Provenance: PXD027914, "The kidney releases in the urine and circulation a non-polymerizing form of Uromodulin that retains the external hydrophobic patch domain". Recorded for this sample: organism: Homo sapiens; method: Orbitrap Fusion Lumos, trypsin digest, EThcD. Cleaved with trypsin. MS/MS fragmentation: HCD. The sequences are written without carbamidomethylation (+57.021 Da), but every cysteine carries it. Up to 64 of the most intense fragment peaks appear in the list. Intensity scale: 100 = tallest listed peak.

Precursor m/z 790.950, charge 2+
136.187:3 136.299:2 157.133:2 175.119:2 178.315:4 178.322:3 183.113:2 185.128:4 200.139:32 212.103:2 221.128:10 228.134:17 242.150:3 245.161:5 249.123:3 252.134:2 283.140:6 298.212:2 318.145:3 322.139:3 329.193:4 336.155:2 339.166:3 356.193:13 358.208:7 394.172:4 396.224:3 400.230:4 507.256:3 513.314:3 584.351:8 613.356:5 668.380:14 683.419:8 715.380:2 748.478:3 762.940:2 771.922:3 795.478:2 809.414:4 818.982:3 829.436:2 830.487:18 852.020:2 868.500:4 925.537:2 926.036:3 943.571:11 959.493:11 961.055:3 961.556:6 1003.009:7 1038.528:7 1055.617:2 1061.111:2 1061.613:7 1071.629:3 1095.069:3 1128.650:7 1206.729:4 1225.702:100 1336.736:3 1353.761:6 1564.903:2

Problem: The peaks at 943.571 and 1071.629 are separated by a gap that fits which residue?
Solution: The separation is 128.058, consistent with glutamine (Q) at residue mass 128.059.

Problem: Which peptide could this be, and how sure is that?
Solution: NIQPGQLFVALAGPR
Chance of being right: 0.99

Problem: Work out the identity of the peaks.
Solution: 1225.702: y12 | 200.139: a2 | 830.487: y8 | 228.134: b2 | 356.193: b3 | 943.571: y9 | 584.351: y6 | 683.419: y7 | 1128.650: y11 | 283.140: internal QPG | 1353.761: y13 | 613.356: y12++ | 185.128: internal AL | 400.230: y4 | 329.193: y3 | 1336.736: y13-NH3 | 513.314: y5 | 339.166: b3-NH3 | 1071.629: y10 | 242.150: internal IQ | 396.224: internal IQPG | 157.133: internal AL-CO | 175.119: y1

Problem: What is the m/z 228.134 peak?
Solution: Identity of m/z 228.134: b2 - the first 2 residues (NI), charge 1+.

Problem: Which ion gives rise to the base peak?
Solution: m/z 1225.702, ion y12, the last 12 residues (PGQLFVALAGPR), charge 1+.

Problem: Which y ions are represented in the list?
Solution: y1, y3, y4, y5, y6, y7, y8, y9, y10, y11, y12 and y13.

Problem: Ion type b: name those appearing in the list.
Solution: b2 and b3.